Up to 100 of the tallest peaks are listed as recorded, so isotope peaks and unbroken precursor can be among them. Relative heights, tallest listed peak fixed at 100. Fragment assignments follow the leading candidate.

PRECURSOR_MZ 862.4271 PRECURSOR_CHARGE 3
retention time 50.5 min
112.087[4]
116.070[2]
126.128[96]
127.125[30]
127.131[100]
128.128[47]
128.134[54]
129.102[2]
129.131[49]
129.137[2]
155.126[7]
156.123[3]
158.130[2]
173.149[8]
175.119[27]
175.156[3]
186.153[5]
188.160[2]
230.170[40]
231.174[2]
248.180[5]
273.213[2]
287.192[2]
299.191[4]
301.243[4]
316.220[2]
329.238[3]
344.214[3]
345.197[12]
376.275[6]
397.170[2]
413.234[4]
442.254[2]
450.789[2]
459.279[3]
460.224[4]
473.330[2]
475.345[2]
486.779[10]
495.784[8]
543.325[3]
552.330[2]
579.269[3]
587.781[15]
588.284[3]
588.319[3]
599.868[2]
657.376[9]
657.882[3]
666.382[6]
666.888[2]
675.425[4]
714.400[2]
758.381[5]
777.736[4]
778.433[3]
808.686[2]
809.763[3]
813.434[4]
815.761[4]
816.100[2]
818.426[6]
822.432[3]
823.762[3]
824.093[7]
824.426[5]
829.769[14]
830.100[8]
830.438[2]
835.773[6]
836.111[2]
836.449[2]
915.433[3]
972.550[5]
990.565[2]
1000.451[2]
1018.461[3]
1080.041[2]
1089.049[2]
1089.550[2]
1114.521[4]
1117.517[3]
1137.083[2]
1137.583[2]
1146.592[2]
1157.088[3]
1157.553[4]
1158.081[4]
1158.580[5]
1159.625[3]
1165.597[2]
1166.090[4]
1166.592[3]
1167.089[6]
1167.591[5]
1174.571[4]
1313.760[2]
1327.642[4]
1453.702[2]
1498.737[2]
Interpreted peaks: 175.119 = y1 +R; 459.279 = y3 +QR; 588.319 = y4 +E; 587.781 = y9++; 758.381 = y12++ +LLD; 287.192 = b1 +(tmt)-G; 344.214 = b2 +G; 442.254 = y3-NH3; 915.433 = y7-NH3; 579.269 = y9-NH3++; 1498.737 = y12-NH3; 413.234 = b3-H2O; 972.550 = b6-H3PO4; 486.779 = b6-H3PO4++; 1165.597 = b7-H2O; 543.325 = b7-H3PO4++; 599.868 = b8-H3PO4++; 657.376 = b9-H3PO4++; 714.400 = b10-H3PO4++; 778.433 = b11-H3PO4++; 1157.088 = b17-H3PO4++; 316.220 = a2; 829.769 = p-H3PO4+++; 112.087 = R-NH3 immonium; 230.170 = whole tag; 126.128 = tag reporter; 127.125 = tag reporter; 127.131 = tag reporter; 128.128 = tag reporter; 128.134 = tag reporter; 129.131 = tag reporter; 129.137 = tag reporter; 231.174 = whole tag iso1; 588.284 = y9++ iso1; 657.882 = b9-H3PO4++ iso1; 830.100 = p-H3PO4+++ iso1; 830.438 = p-H3PO4+++ iso2
Assignment: (tmt)-GGSS(ph)K(tmt)DLLDNQSQEEQRR (0.65); else (tmt)-GGS(ph)SK(tmt)DLLDNQSQEEQRR (0.30)
Taxon: Homo sapiens

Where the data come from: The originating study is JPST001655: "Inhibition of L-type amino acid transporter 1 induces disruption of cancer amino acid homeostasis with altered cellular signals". The biological source of the sample is Homo sapiens. Sample conditions: material: biliary tract cancer cells; strain: KKU-100; time: 15 min; extract: Fe(III)-IMAC phosphopeptide enrichment. Enzymatic digestion was performed using trypsin. Spectra were acquired on Q Exactive.